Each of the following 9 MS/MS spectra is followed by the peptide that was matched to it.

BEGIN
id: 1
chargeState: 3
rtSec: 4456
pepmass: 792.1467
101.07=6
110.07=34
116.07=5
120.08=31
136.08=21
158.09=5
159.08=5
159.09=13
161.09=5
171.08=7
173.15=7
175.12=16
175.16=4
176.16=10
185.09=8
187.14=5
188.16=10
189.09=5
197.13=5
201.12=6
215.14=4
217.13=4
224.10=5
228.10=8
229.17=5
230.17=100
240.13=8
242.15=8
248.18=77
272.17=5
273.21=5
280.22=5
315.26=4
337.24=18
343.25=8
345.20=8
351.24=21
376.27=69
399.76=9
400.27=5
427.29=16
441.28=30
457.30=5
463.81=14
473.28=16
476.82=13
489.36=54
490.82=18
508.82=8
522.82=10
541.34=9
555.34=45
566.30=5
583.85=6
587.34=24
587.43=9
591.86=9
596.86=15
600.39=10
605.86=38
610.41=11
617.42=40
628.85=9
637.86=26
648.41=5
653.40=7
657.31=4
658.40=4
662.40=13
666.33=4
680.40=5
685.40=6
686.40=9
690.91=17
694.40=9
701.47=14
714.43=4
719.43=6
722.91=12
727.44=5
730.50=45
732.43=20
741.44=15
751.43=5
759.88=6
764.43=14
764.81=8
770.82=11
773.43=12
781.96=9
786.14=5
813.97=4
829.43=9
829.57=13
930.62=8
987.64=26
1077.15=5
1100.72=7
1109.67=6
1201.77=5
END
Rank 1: [TMT6plex]-K[TMT6plex]NPM[Oxidation]VETLGTVLQLK[TMT6plex]
Confidence: very high
Close rivals: none close
Interpreted peaks: immonium Q 101.07 | whole tag 230.17 | b2(2+) 351.24 | y1 376.27 | b3(2+) 399.76 | y6-NH3(2+) 457.30 | b4(2+) 473.28 | y2 489.36 | b5(2+) 522.82 | b6(2+) 587.34 | b1 587.43 | y3-NH3 600.39 | y3 617.42 | b7-H2O(2+) 628.85 | b7(2+) 637.86 | b8-H2O(2+) 685.40 | b8(2+) 694.40 | b2 701.47 | b9(2+) 722.91 | y4 730.50 | b10-H2O(2+) 764.43 | parent-CH4SO(3+) 770.82 | b10(2+) 773.43 | parent-H2O(3+) 786.14 | b11-H2O(2+) 813.97 | y5 829.57 | y6 930.62 | y7 987.64 | y8 1100.72 | b6-CH4SO 1109.67 | y9 1201.77

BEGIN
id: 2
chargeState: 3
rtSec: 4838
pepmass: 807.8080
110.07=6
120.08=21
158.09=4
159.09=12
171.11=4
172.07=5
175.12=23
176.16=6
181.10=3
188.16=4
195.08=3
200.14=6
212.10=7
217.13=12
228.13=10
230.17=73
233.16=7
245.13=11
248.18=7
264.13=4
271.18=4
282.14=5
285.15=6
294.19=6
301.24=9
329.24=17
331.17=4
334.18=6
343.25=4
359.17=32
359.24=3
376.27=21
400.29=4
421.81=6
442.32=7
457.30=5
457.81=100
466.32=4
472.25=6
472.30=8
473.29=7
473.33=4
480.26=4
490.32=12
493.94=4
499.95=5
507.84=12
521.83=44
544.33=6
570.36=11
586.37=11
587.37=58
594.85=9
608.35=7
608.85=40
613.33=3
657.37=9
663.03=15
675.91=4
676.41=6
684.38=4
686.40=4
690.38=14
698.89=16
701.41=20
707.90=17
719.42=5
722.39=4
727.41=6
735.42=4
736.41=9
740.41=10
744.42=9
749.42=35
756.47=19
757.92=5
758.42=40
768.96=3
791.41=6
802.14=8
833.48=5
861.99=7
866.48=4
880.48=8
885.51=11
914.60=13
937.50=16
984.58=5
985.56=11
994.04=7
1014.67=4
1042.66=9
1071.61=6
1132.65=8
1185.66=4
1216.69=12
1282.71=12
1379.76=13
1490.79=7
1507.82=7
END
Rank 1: [TMT6plex]-VLK[TMT6plex]DQPPNSVEGLLNALR
Confidence: very high
Close rivals: none close
Interpreted peaks: y1-NH3 158.09 | y1 175.12 | whole tag 230.17 | y2-NH3 271.18 | a1 301.24 | b1 329.24 | y3 359.24 | b3(2+) 400.29 | b2 442.32 | b4(2+) 457.81 | b5(2+) 521.83 | b6(2+) 570.36 | y5 586.37 | b8(2+) 675.91 | b8(2+) M+1 676.41 | y13(2+) 690.38 | b9(2+) 719.42 | y7 756.47 | b10(2+) 768.96 | parent-NH3(3+) 802.14 | b11(2+) 833.48 | b12(2+) 861.99 | y8 885.51 | b4 914.60 | y9 984.58 | a5 1014.67 | b5 1042.66 | y10 1071.61 | y11 1185.66 | y12 1282.71 | y13 1379.76 | y14-NH3 1490.79 | y14 1507.82

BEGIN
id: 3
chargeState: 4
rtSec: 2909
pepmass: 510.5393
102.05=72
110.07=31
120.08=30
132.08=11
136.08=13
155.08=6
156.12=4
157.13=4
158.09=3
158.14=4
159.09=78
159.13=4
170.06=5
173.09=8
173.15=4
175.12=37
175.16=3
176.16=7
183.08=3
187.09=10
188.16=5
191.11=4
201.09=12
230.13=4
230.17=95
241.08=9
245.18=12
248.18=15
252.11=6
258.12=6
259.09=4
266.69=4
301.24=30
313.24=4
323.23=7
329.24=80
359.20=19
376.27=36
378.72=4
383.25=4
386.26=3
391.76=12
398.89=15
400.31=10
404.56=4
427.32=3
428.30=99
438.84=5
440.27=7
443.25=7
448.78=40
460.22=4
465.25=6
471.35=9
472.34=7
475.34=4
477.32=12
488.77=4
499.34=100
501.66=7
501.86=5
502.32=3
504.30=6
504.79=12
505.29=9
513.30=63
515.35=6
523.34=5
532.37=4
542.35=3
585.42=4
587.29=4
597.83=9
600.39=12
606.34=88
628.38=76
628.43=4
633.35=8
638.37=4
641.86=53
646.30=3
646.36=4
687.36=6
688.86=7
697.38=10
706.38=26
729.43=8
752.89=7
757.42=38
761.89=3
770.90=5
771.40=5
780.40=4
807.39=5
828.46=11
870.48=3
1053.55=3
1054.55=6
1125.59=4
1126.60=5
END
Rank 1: [TMT6plex]-VVAEEAWENHLK[TMT6plex]R
Confidence: very high
Close rivals: none close
Interpreted peaks: immonium E 102.05 | immonium H 110.07 | y1-NH3 158.09 | immonium W 159.09 | int. AE-CO 173.09 | y1 175.12 | int. AE-H2O 183.08 | int. AE 201.09 | int. AW-CO 230.13 | whole tag 230.17 | int. EE-H2O 241.08 | int. NH 252.11 | int. AW 258.12 | int. EE 259.09 | y2(2+) 266.69 | a1 301.24 | y3(2+) 323.23 | b1 329.24 | y4-NH3(2+) 383.25 | y4(2+) 391.76 | a2 400.31 | y7(3+) 404.56 | b2 428.30 | y5-NH3(2+) 440.27 | y5(2+) 448.78 | a3 471.35 | b3 499.34 | y6-H2O(2+) 504.30 | y6-NH3(2+) 504.79 | y6(2+) 513.30 | y2-NH3 515.35 | y2 532.37 | y7-NH3(2+) 597.83 | a4 600.39 | y7(2+) 606.34 | b4 628.38 | y3-NH3 628.43 | y8-NH3(2+) 633.35 | y8(2+) 641.86 | y9-H2O(2+) 697.38 | y9(2+) 706.38 | a5 729.43 | b5 757.42 | y10-H2O(2+) 761.89 | y10(2+) 770.90 | y10(2+) M+1 771.40 | b6 828.46

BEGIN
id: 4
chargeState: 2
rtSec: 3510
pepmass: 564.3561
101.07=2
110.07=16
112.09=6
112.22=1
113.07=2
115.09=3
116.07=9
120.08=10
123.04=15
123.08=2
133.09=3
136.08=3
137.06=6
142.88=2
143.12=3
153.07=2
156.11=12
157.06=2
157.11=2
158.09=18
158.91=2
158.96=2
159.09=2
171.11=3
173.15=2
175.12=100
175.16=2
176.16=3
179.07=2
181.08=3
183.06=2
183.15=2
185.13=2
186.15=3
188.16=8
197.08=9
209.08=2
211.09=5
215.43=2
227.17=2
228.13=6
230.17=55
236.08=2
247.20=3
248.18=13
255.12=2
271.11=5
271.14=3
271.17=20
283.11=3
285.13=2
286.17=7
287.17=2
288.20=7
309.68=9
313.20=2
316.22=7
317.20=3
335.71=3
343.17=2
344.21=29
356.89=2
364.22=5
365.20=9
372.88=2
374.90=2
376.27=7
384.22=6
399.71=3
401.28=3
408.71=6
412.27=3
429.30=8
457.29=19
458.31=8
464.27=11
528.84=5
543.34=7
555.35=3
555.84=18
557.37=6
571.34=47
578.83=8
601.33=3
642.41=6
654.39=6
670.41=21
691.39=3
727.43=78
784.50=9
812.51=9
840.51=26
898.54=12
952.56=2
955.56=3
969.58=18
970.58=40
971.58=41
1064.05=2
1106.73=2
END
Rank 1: [TMT6plex]-NLNVGILR
Confidence: very high
Close rivals: none close
Interpreted peaks: immonium R-NH3 112.09 | int. GI-CO 143.12 | y1-H2O 157.11 | y1-NH3 158.09 | int. GI 171.11 | y1 175.12 | int. IL 227.17 | int. LN 228.13 | whole tag 230.17 | int. NVG 271.14 | y2-NH3 271.17 | y2 288.20 | a1 316.22 | b1 344.21 | int. LNVG 384.22 | y3 401.28 | a2 429.30 | b2 457.29 | y4 458.31 | a3 543.34 | parent-H2O(2+) 555.35 | parent-NH3(2+) 555.84 | y5 557.37 | b3 571.34 | a4 642.41 | y6-NH3 654.39 | b4 670.41 | b5 727.43 | y7 784.50 | a6 812.51 | b6 840.51

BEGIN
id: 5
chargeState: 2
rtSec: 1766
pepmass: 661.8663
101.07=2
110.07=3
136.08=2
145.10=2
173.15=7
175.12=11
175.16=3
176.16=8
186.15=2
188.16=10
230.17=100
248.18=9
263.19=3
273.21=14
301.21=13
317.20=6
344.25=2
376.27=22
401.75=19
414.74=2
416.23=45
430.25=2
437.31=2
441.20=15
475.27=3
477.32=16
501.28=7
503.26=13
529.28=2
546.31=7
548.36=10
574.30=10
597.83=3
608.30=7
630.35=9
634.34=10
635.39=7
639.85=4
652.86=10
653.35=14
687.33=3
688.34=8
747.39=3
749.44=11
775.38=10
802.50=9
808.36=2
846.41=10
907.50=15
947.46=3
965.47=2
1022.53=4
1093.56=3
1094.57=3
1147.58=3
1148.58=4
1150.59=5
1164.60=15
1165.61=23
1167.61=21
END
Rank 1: [TMT6plex]-ADSANSATK[TMT6plex]
Confidence: very high
Close rivals: none close
Interpreted peaks: whole tag 230.17 | a1 273.21 | b1 301.21 | y1 376.27 | b2 416.23 | a3 475.27 | y2 477.32 | b3 503.26 | a4 546.31 | y3 548.36 | b4 574.30 | y4 635.39 | parent-H2O(2+) 652.86 | parent-NH3(2+) 653.35 | b5 688.34 | y5 749.44 | b6 775.38 | b7 846.41 | y7 907.50 | b8 947.46 | y8 1022.53

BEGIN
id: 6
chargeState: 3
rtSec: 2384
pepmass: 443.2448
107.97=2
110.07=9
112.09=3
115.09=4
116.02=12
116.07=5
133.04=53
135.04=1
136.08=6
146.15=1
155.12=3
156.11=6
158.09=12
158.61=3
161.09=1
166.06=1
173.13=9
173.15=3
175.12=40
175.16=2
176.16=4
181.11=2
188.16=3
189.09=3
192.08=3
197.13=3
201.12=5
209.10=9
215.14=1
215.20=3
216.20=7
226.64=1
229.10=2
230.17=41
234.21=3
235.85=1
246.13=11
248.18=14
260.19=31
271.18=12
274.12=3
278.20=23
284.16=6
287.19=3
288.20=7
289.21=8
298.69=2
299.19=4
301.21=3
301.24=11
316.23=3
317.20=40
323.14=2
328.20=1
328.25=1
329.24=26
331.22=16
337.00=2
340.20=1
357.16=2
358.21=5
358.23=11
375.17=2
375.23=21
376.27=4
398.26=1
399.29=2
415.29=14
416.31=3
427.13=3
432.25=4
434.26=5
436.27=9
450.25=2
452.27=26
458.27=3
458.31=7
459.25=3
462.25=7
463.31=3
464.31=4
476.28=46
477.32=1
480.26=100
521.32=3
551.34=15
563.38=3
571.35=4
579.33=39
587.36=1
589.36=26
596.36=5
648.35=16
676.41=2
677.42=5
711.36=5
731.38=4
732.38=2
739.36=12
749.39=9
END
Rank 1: [TMT6plex]-SYVC[Carbamidomethyl]LTSLR
Confidence: very high
Close rivals: none close
Interpreted peaks: immonium R-NH3 112.09 | immonium C(cam) 133.04 | immonium Y 136.08 | y1-NH3 158.09 | int. TS-CO 161.09 | int. SL-CO 173.13 | y1 175.12 | int. TS 189.09 | int. LT-H2O 197.13 | int. SL 201.12 | int. LT 215.14 | whole tag 230.17 | int. C[Carbamidomethyl]L-CO 246.13 | y2-NH3 271.18 | int. C[Carbamidomethyl]L 274.12 | y2 288.20 | a1 289.21 | b1 317.20 | int. C[Carbamidomethyl]LT-H2O 357.16 | y3-NH3 358.21 | int. C[Carbamidomethyl]LT 375.17 | y3 375.23 | a2 452.27 | y4-H2O 458.27 | y4-NH3 459.25 | b2-H2O 462.25 | y4 476.28 | b2 480.26 | a3 551.34 | y5-H2O 571.35 | b3 579.33 | y5 589.36 | a4 711.36 | y6-H2O 731.38 | b4 739.36 | y6 749.39

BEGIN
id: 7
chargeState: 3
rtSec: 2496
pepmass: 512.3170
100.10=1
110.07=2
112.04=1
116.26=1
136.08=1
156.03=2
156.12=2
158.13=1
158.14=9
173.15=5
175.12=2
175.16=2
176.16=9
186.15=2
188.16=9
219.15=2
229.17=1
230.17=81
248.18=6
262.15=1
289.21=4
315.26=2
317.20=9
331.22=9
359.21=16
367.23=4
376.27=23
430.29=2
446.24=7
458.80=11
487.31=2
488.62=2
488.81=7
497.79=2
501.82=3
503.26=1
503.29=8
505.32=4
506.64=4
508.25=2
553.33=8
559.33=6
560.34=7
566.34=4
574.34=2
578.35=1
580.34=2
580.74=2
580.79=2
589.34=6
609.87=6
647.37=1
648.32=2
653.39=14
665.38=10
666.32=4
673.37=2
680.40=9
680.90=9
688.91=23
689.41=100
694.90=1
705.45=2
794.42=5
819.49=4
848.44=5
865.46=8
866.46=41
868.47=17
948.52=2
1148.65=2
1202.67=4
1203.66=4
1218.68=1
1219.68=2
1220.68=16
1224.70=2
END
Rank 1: [TMT6plex]-SLENK[TMT6plex]EK[TMT6plex]
Confidence: high
Close rivals: none close
Interpreted peaks: whole tag 230.17 | a1 289.21 | b1 317.20 | y1 376.27 | b2 430.29 | y2-H2O 487.31 | y4(2+) 488.81 | y2 505.32 | parent-NH3(3+) 506.64 | y5(2+) 553.33 | b3 559.33 | b6(2+) 580.34 | y6(2+) 609.87 | b4 673.37

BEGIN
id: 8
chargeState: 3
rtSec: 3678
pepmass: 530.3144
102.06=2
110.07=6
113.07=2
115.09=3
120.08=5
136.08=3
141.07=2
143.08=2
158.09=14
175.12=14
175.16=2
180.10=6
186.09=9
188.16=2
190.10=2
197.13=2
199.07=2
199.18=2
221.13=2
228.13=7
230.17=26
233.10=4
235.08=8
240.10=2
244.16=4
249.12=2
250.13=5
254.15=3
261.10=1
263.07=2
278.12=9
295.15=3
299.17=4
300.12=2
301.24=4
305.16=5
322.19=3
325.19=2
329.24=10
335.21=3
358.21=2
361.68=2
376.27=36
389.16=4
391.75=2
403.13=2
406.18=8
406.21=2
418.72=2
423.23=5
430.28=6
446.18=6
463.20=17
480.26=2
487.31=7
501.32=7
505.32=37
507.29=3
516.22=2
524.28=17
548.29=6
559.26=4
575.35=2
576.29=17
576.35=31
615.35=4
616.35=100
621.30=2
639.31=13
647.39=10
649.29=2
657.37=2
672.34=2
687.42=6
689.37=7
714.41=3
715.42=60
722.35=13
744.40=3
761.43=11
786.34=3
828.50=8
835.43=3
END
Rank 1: [TMT6plex]-VTADVINAAEK[TMT6plex]
Confidence: very high
Close rivals: none close
Interpreted peaks: immonium E 102.06 | int. AA-CO 115.09 | int. AA 143.08 | int. NA-CO 158.09 | int. NA 186.09 | int. IN 228.13 | whole tag 230.17 | y2-H2O(2+) 244.16 | int. INA 299.17 | a1 301.24 | b1 329.24 | y1 376.27 | b2 430.28 | y2-H2O 487.31 | b3 501.32 | y2 505.32 | y3 576.35 | b4 616.35 | y4 647.39 | a5 687.42 | b5 715.42 | y5-NH3 744.40 | y5 761.43 | b6 828.50

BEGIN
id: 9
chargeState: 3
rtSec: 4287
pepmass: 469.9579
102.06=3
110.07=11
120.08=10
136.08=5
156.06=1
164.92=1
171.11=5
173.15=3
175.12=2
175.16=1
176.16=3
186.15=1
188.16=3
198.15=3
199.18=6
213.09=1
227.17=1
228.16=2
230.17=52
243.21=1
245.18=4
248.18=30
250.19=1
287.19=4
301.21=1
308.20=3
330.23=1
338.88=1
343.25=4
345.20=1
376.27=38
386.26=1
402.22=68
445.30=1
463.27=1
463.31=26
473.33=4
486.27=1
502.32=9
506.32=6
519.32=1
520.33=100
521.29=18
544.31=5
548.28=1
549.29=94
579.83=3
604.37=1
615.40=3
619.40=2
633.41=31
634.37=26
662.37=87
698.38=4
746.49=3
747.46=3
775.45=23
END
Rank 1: [TMT6plex]-GDFIIIGSK[TMT6plex]
Confidence: very high
Close rivals: none close
Interpreted peaks: immonium F 120.08 | int. IG 171.11 | int. II-CO 199.18 | int. II 227.17 | whole tag 230.17 | b1 287.19 | y4-H2O(2+) 308.20 | y1 376.27 | b2 402.22 | y2-H2O 445.30 | y2 463.31 | y3-H2O 502.32 | y3 520.33 | a3 521.29 | b3 549.29 | y4-H2O 615.40 | y4 633.41 | a4 634.37 | b4 662.37 | y5 746.49 | a5 747.46 | b5 775.45

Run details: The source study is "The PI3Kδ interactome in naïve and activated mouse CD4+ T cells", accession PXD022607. The specimen is from Mus musculus. Experimental condition: material: CD4+ T cell blasts; extract: streptavidin affinity purification; mixed: p110δ-AviTag vs control pull-down, unstimulated vs TCR-stimulated. The sample was digested using trypsin. Note that the data were acquired on Q Exactive Plus with HCD fragmentation.